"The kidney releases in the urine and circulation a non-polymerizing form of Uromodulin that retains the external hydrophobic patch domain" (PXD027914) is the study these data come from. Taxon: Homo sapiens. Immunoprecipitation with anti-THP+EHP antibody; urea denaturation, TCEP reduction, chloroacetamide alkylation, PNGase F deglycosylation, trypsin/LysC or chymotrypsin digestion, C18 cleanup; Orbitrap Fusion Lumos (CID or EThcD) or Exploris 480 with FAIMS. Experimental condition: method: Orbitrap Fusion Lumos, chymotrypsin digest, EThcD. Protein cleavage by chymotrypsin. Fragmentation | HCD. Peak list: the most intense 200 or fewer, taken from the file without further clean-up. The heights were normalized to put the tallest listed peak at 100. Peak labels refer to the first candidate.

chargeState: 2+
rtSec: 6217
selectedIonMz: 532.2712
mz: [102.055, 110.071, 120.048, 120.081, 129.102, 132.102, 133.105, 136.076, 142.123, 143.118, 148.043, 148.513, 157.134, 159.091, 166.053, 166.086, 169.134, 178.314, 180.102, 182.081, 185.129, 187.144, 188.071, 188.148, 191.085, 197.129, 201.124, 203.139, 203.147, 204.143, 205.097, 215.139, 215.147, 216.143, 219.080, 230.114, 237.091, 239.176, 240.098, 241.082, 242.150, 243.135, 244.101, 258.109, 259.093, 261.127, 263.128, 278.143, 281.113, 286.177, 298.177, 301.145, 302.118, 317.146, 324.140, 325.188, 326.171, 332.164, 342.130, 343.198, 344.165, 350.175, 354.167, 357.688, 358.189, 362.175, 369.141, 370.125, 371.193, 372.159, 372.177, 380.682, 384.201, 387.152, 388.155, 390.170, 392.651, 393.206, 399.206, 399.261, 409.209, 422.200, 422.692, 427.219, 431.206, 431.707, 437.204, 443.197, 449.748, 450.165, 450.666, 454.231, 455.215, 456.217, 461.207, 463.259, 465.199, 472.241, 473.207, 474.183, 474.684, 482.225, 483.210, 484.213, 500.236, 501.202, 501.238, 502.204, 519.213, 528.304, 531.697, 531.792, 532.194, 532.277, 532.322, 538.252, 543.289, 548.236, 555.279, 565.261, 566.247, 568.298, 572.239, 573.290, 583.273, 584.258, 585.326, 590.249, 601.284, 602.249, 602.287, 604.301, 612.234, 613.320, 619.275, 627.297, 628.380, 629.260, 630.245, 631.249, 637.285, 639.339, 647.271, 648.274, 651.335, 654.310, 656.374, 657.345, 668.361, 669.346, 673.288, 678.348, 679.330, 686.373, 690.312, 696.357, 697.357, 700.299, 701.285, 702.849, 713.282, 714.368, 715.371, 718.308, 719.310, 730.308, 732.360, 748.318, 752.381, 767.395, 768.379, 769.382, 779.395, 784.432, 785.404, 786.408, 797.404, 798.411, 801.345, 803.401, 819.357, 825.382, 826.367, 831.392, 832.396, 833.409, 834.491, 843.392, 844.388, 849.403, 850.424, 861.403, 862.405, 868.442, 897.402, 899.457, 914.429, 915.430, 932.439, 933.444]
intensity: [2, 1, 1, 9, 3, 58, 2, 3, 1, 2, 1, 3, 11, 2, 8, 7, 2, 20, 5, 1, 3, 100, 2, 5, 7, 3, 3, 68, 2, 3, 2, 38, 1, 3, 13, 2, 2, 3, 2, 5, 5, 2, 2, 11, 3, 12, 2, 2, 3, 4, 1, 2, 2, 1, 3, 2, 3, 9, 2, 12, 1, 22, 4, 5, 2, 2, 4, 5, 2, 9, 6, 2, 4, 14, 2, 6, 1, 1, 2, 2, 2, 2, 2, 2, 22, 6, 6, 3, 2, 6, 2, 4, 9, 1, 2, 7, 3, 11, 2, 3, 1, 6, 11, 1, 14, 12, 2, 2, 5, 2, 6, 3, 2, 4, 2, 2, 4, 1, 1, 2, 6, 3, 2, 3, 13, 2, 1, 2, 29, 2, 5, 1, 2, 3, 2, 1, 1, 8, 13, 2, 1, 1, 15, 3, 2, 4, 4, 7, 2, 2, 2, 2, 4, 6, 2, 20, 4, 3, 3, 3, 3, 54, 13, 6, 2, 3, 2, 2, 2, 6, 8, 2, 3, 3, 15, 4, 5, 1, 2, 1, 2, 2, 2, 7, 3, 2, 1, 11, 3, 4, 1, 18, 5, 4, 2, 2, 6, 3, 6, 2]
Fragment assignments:
y1 +L: 132.10
y2 +A: 203.14
y3 +M[+15.9949]: 350.18
y4 +L: 463.26
y7 +QEE: 849.40
b2 +TL: 215.14
b3 +Q: 343.20
b4 +E: 472.24
b5 +E: 601.28
b6 +L: 714.37
b7 +M[+15.9949]: 861.40
b8 +A: 932.44
y2-H2O: 185.13
y3-CH4SO: 286.18
y3-H2O: 332.16
y4-CH4SO: 399.26
y5-CH4SO: 528.30
y6-CH4SO: 657.35
y7-CH4SO: 785.40
y7-H2O: 831.39
b2-H2O: 197.13
b3-H2O: 325.19
b3-NH3: 326.17
b4-H2O: 454.23
b4-NH3: 455.22
b5-H2O: 583.27
b5-NH3: 584.26
b6-H2O: 696.36
b7-CH4SO: 797.40
b7-H2O: 843.39
b8-CH4SO: 868.44
b8-H2O: 914.43
a2: 187.14
a5: 573.29
a6: 686.37
a7: 833.41
internal-M[+15.9949]A-CO: 191.09
internal-M[+15.9949]A: 219.08
internal-QE-CO: 230.11
internal-QE-H2O: 240.10
internal-EE-H2O: 241.08
internal-LQ: 242.15
internal-EL: 243.14
internal-QE: 258.11
internal-EE: 259.09
internal-LM[+15.9949]: 261.13
internal-EEL-H2O: 354.17
internal-QEE-H2O: 369.14
internal-LQE: 371.19
internal-ELM[+15.9949]-H2O: 372.16
internal-EEL: 372.18
internal-QEE: 387.15
internal-ELM[+15.9949]: 390.17
internal-ELM[+15.9949]A: 461.21
internal-LQEE: 500.24
internal-EELM[+15.9949]: 519.21
imm(E): 102.06
y1 isotope: 133.11
a2 isotope: 188.15
y2 isotope: 204.14
b2 isotope: 216.14
internal-QEE isotope: 388.16
b4-NH3 isotope: 456.22
internal-LQEE isotope: 501.24
b5 isotope: 602.29
b6-H2O isotope: 697.36
b6 isotope: 715.37
y7-CH4SO isotope: 786.41
b7-CH4SO isotope: 798.41
y7-H2O isotope: 832.40
b7-H2O isotope: 844.39
b7 isotope: 862.41
b8-H2O isotope: 915.43
b8 isotope: 933.44
Call: TLQEELM[+15.9949]AL
Match confidence: firm, 99%
Chemical formula: C45H78N10O17S; Calculated mass: 1062.5267 Da; Bond coverage: 7 of 8; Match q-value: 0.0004; From protein: Keratin, type I cytoskeletal 9 (KRT9, P35527); Taxon: Homo sapiens; Measured neutral mass: 1062.528 Da